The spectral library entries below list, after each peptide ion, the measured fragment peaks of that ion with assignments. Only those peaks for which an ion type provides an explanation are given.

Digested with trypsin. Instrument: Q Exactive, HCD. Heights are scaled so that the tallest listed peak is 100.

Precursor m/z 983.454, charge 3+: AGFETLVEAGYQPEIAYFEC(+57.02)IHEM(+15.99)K
258.108,18 = int. EAG
276.134,30 = b3
277.118,32 = y2-NH3
292.129,40 = int. AGY
294.147,21 = y2
300.155,8 = int. VEA
334.139,16 = int. GFE
340.186,35 = int. PEI
349.150,21 = int. GYQ
357.176,8 = int. VEAG
360.155,20 = int. FET-H2O
377.181,13 = a4
378.165,16 = int. FET
405.177,27 = b4
411.223,19 = int. PEIA
420.187,20 = int. AGYQ
421.168,13 = int. EAGY
423.190,11 = y3
435.186,8 = int. GFET
488.214,33 = b5-H2O
496.249,21 = y4-CH4SO
506.224,18 = b5
560.248,41 = y4
574.284,14 = int. PEIAY
591.313,11 = a6
601.297,41 = b6-H2O
619.308,23 = b6
673.331,8 = y5
700.367,9 = b7-H2O
718.376,13 = b7
769.365,12 = y6-CH4SO
809.880,8 = y13-CH4SO^2+
810.384,10 = y13-CH4SO^2+ 13C
833.364,20 = y6
841.880,23 = y13^2+
842.381,33 = y13^2+ 13C
847.420,8 = b8
898.405,20 = y7-CH4SO
962.405,20 = y7
1045.477,19 = y8-CH4SO
1109.474,31 = y8
1208.539,19 = y9-CH4SO
1272.537,31 = y9
1273.540,32 = y9 13C
1279.576,28 = y10-CH4SO
1343.575,41 = y10
1344.578,41 = y10 13C
1392.657,9 = y11-CH4SO
1456.659,10 = y11
1457.660,15 = y11 13C
1618.756,49 = y13-CH4SO
1619.758,69 = y13-CH4SO 13C
1682.753,69 = y13
1683.756,100 = y13 13C
1793.780,7 = y14-NH3
Chance of being right: 0.99

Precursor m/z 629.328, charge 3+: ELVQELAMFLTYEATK
130.086,7 = y1-NH3
136.076,27 = immonium Y
147.113,15 = y1
173.092,6 = int. AT
201.087,7 = int. EA
215.139,45 = a2
225.123,9 = b2-H2O
228.134,19 = int. VQ
230.114,3 = int. QE-CO
230.150,7 = y2-H2O
233.165,35 = int. FL-CO
237.123,23 = int. TY-CO
243.134,28 = b2
247.108,4 = int. TY-H2O
248.161,26 = y2
251.121,15 = int. MF-CO
258.109,31 = int. QE
261.160,15 = int. FL
265.118,24 = int. TY
279.116,9 = int. MF
293.113,11 = int. YE
314.171,8 = int. ELA
319.198,42 = y3
324.192,13 = b3-H2O
341.218,7 = int. LVQ
342.202,6 = b3
357.177,14 = int. VQE
364.150,10 = int. YEA
371.192,15 = int. QEL
394.161,14 = int. TYE
430.230,10 = y4-H2O
442.230,9 = int. QELA
448.240,27 = y4
452.251,10 = b4-H2O
465.198,14 = int. TYEA
470.261,12 = b4
477.751,4 = y8-H2O^2+
581.293,22 = b5-H2O
599.304,16 = b5
611.303,46 = y5
694.335,5 = y6-H2O
712.350,100 = y6
765.419,11 = b7-H2O
783.424,20 = b7
807.423,11 = y7-H2O
825.436,55 = y7
914.464,8 = b8
954.494,4 = y8-H2O
972.505,35 = y8
1103.545,9 = y9
Chance of being right: 0.99

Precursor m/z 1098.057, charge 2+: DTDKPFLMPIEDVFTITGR
175.119,4 = y1
183.149,2 = int. PI-CO
189.087,3 = a2
199.071,7 = b2-H2O
211.144,1 = int. PI
215.139,1 = int. TI
217.082,4 = b2
217.133,8 = int. PF-CO
226.155,1 = int. KP
232.140,3 = y2
244.129,27 = int. DK
245.128,17 = int. PF
261.159,1 = int. FL
314.098,8 = b3-H2O
316.161,1 = y3-NH3
327.166,2 = int. TDK-H2O
332.108,4 = b3
333.188,6 = y3
340.187,2 = int. PIE
345.176,2 = int. TDK
358.212,24 = int. PFL
373.223,1 = int. KPF
442.193,4 = b4-H2O
446.271,3 = y4
455.213,4 = int. PIED
460.203,4 = b4
486.307,3 = int. KPFL
488.251,1 = int. DKPF
489.252,9 = int. PFLM
539.247,1 = b5-H2O
547.319,3 = y5
554.282,2 = int. PIEDV
557.256,4 = b5
624.335,1 = y11^2+
676.331,2 = a6
686.313,2 = b6-H2O
694.389,4 = y6
701.350,2 = int. PIEDVF
704.323,4 = b6
789.414,4 = a7
793.456,21 = y7
799.396,3 = b7-H2O
817.409,7 = b7
868.458,2 = y15^2+
891.455,1 = y8-NH3
908.484,7 = y8
920.459,2 = a8
923.998,1 = y16-NH3^2+
930.439,3 = b8-H2O
932.506,6 = y16^2+
948.448,11 = b8
1037.526,5 = y9
1040.544,1 = y18^2+
1089.048,2 = parent-H2O^2+
1150.607,3 = y10
1229.650,3 = y11-H2O
1247.662,100 = y11
1360.690,2 = y12-H2O
1378.703,40 = y12
1402.652,1 = b12
1491.787,16 = y13
1638.855,9 = y14
1717.895,2 = y15-H2O
1718.898,2 = y15-H2O 13C
1735.908,75 = y15
Chance of being right: 0.99

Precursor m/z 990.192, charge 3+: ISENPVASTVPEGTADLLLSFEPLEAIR
211.145,4 = int. PL
217.081,3 = int. SE
227.102,13 = int. PE
227.176,2 = int. LL
244.093,3 = int. EN
268.165,3 = int. PVA
284.124,6 = int. PEG
288.119,6 = int. EGT
288.203,5 = y2
311.171,2 = int. NPV
312.156,5 = b3-H2O
331.124,6 = int. SEN
345.140,6 = int. GTAD
359.240,14 = y3
382.209,4 = int. NPVA
385.172,6 = int. PEGT
411.223,3 = int. PLEA
444.209,13 = b4
541.265,5 = b5
571.236,100 = int. PEGTAD
640.331,14 = b6
681.391,4 = y6-NH3
698.419,96 = y6
711.367,19 = b7
780.387,4 = b8-H2O
809.453,4 = y7-H2O
827.461,42 = y7
881.434,11 = b9-H2O
899.444,4 = b9
974.530,66 = y8
980.504,36 = b10-H2O
998.517,28 = b10
1043.548,4 = y9-H2O
1061.562,96 = y9
1174.648,76 = y10
1287.730,26 = y11
1568.743,11 = b16
Chance of being right: 0.99